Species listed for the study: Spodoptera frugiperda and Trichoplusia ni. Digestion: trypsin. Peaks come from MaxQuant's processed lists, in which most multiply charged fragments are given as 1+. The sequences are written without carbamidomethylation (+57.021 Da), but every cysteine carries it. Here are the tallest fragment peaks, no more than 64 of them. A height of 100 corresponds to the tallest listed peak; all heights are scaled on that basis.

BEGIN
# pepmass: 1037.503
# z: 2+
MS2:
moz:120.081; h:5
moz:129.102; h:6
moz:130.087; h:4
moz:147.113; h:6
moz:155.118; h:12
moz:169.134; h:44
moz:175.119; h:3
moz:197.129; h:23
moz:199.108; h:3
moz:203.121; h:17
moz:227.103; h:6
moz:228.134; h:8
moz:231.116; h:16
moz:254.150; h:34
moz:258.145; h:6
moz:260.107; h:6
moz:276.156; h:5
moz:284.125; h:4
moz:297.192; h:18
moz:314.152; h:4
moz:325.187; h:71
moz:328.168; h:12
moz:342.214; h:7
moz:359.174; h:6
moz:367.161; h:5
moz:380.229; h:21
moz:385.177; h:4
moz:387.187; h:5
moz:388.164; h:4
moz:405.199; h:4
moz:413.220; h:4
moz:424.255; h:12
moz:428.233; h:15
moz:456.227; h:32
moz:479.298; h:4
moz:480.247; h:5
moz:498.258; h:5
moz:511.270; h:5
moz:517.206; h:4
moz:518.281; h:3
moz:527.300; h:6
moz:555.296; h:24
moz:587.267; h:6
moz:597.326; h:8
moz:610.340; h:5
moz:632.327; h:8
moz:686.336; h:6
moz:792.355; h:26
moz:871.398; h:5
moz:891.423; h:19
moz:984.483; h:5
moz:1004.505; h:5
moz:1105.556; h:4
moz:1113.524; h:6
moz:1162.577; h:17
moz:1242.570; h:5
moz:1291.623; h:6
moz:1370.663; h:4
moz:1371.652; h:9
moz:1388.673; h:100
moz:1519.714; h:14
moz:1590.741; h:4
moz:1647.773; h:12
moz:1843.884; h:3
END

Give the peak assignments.
mz,ion
129.102,y1-H2O
130.087,y1-NH3
147.113,y1
169.134,int(PV-CO)
197.129,int(PV)
199.108,int(PE-CO)
203.121,a2
227.103,int(PE)
228.134,int(NL)
231.116,b2
254.150,int(PVG)
258.145,y2-H2O
260.107,int(VC)
276.156,y2
284.125,int(PEG)
325.187,int(PVGA)
328.168,b3
359.174,int(VGAM)
387.187,y3-H2O
388.164,int(CNL)
405.199,y3
456.227,int(PVGAM)
498.258,int(PEGTI)
517.206,int(CNLE)
518.281,y4
527.300,a6
555.296,b6
597.326,int(PEGTIV)
632.327,y5
686.336,b7
792.355,y6
891.423,y7
1004.505,y8
1105.556,y9
1162.577,y10
1291.623,y11
1370.663,y12-H2O
1371.652,y12-NH3
1388.673,y12
1519.714,y13
1590.741,y14
1647.773,y15
1843.884,y17

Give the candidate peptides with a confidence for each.
VMPVGAMPEGTIVCNLEEK
Estimated confidence: firm, 99%

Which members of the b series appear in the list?
b2, b3, b6 and b7.

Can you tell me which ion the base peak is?
The identity of the m/z 1388.673 peak is y12: the last 12 residues (PEGTIVCNLEEK), charge 1+.

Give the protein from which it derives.
Large ribosomal subunit protein uL2 (RpL8, Q95V39, Spodoptera frugiperda), residues 101 to 119.